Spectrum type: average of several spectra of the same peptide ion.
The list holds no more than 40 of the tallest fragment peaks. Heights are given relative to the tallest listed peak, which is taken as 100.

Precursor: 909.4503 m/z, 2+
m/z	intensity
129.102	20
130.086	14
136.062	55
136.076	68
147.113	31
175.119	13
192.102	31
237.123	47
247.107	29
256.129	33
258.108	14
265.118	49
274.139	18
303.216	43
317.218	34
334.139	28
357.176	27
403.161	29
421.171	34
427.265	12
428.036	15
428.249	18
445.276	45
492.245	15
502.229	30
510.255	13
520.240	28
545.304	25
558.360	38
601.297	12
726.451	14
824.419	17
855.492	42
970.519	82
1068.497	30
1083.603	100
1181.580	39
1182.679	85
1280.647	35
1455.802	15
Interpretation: YTSSVVIDES[Phospho]VIQGIK (prob. 99%)
Share of listed intensity explained: 74%
From protein: Acetate kinase (ackA, P0A6A3)
Location: 99-114
Organism: Escherichia coli
Order taken from the database: Y1-T2, S3-V5, D8-V11, G14-I15
Peak assignments:
147.113	y1
317.218	y3
445.276	y4
558.360	y5
1068.497	y9
1181.580	y10
1280.647	y11
265.118	b2
129.102	y1-18
130.086	y1-17
427.265	y4-18
428.249	y4-17
726.451	y7-98
855.492	y8-98
970.519	y9-98
1083.603	y10-98
1182.679	y11-98
1455.802	y14-98
247.107	b2-18
334.139	b3-18
421.171	b4-18
520.240	b5-18
237.123	a2
256.129	int(SSV-18)
274.139	int(SSV)
136.076	imm Y

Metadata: Sample organism: Escherichia coli. Fragmentation used: HCD.